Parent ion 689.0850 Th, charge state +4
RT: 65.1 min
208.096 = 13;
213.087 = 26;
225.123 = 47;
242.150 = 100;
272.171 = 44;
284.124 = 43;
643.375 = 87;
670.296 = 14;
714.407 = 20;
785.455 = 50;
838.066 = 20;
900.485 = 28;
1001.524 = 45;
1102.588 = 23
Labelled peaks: {"643.375": "y(6)+", "714.407": "y(7)+", "785.455": "y(8)+", "900.485": "y(9)+", "1001.524": "y(10)+", "1102.588": "y(11)+", "838.066": "y(27)+++", "242.150": "b(2)+", "225.123": "b(2)-NH3+", "213.087": "PD internal", "284.124": "PDA internal"}
Top hit: LQPDAPSGEKGDGDAAAATTDAAPAAEKK
Chance of being right: 90%
Modifications: none | Monoisotopic mass: 2752.3151 Da | Share of listed intensity explained: 87% | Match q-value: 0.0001 | Protein match: CSD domain-containing protein (cey-4, G5EDV3)

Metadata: The origin of the sample is Caenorhabditis elegans. Sample conditions: material: whole animals, neuronal proteins labelled by TurboID; genotype: pkc-1(nj3) loss of function; pan-neuronal TurboID; time: young adult; extract: streptavidin-enriched proteins, total peptides. The digestion used trypsin. Acquisition details: instrument Q Exactive HF, fragmentation HCD.